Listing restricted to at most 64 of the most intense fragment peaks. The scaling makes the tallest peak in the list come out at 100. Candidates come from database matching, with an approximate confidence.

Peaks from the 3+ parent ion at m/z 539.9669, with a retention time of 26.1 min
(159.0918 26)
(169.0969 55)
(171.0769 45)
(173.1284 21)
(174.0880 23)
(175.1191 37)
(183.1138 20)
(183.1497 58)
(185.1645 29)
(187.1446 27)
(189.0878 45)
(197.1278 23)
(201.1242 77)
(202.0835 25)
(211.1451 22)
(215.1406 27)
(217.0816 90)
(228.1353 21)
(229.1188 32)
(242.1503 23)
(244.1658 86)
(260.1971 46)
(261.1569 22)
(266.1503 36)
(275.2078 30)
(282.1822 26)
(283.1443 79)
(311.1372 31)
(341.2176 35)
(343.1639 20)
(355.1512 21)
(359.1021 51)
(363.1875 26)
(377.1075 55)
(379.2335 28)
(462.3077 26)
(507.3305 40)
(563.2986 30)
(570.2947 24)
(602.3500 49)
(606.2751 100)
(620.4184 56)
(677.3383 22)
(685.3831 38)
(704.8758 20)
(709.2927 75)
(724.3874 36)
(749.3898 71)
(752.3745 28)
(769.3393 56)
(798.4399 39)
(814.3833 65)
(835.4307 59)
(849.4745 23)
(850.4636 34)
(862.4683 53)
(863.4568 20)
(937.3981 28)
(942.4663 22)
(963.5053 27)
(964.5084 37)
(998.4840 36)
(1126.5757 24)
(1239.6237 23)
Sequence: KLPPALYGTNSLTDK (strong, 90%)
PTMs: none; Matched intensity: 11%; Bond coverage: 6 of 14; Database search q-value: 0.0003; Observed mass: 1616.879 Da; Order not shown by the fragments: K1-A5, G8-T9, S11-L12, T13-K15
Peak annotations: y3 = 363.19, y5 = 563.30, y6 = 677.34, y8 = 835.43, y9 = 998.48, b5 = 507.33, b6 = 620.42

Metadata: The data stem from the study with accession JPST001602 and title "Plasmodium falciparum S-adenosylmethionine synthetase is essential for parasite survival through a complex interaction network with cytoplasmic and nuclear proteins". The sample: organism: Plasmodium falciparum; strain: NF54; extract: streptavidin pull-down of biotinylated proteins; method: nanoLC-MS/MS Orbitrap Exploris 480 DDA positive mode. Enzyme used for proteolysis: trypsin. Ion dissociation was performed by HCD.